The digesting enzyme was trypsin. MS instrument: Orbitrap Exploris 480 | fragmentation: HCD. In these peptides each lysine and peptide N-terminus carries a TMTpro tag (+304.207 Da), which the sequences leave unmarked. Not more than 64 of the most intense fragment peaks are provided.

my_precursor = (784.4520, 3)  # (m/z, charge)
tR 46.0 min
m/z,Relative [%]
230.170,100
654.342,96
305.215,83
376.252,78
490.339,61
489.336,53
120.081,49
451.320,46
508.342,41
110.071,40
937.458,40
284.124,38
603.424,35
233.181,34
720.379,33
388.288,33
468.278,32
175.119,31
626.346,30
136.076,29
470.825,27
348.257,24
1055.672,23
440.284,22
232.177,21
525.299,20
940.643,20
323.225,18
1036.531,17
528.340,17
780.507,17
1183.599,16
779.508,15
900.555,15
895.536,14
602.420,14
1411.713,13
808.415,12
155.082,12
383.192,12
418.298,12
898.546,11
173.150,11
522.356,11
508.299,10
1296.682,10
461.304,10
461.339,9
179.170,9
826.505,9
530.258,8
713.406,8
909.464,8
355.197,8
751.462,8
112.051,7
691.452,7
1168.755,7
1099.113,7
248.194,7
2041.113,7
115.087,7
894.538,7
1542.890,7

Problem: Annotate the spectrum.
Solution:
ion	m/z
Imm-F	120.081
Imm-Y	136.076
int GEP	284.124
intact tag	305.215
int PGEV	383.192
a1	440.284
y1	451.320
b1	468.278
y3^2	470.825
y2	508.342
b2	525.299
y4^2	528.340
int PGEVF	530.258
a3	626.346
b3	654.342
b5	808.415
a6	909.464
b6	937.458
y3	940.643
b7	1036.531
y4	1055.672
y5	1168.755
b8	1183.599
b9	1296.682
b10	1411.713

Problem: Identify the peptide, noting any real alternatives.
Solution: YGEPGEVFIN[+0.9840]KGK
Confidence: 0.99

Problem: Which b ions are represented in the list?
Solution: b1, b2, b3, b5, b6, b7, b8, b9 and b10.